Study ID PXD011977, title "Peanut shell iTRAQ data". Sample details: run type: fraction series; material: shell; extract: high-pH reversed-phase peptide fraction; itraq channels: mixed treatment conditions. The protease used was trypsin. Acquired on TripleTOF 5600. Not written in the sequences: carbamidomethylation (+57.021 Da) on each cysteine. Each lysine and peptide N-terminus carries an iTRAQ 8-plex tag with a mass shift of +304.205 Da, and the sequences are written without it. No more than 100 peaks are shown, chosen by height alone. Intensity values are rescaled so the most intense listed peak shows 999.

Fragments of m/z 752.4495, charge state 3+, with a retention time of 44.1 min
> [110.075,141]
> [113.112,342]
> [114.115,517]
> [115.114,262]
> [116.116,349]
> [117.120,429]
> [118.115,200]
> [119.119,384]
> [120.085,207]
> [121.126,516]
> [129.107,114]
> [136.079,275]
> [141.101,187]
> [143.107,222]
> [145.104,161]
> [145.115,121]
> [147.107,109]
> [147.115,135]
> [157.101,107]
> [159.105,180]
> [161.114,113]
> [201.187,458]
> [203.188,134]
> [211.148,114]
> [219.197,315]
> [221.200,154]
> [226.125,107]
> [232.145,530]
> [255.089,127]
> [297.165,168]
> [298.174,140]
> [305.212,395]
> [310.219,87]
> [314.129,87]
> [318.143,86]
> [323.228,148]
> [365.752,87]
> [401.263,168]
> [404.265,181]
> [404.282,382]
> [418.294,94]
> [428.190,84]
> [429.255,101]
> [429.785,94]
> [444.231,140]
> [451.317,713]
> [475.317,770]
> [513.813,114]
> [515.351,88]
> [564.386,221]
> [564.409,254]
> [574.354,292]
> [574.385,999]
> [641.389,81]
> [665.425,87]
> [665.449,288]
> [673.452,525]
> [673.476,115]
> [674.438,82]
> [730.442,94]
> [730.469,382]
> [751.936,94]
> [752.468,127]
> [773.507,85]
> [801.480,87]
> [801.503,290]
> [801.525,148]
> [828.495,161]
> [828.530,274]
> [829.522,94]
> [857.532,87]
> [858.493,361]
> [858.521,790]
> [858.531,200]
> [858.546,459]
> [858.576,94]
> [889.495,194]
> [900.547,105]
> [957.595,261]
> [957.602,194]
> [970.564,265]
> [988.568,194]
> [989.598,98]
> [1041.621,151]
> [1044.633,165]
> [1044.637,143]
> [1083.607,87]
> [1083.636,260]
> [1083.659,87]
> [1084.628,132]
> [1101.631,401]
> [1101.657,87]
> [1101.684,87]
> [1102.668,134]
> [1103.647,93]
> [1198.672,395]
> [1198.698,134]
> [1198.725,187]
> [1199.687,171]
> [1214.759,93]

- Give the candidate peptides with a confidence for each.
  VAVVGAGVSGLAAAYTLK
How sure: 0.99
Runners-up: none in contention

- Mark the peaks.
  y1	451.317
y2	564.409
y3	665.449
y7	1041.621
b1	404.282
b2	475.317
b3	574.385
b4	673.452
b5	730.469
b6	801.503
b7	858.531
b8	957.602
b9	1044.637
b10	1101.657
b11	1214.759
b10-18	1083.636
cleaved tag	305.212
reporter	113.112
reporter	114.115
reporter	115.114
reporter	116.116
reporter	117.120
reporter	118.115
reporter	119.119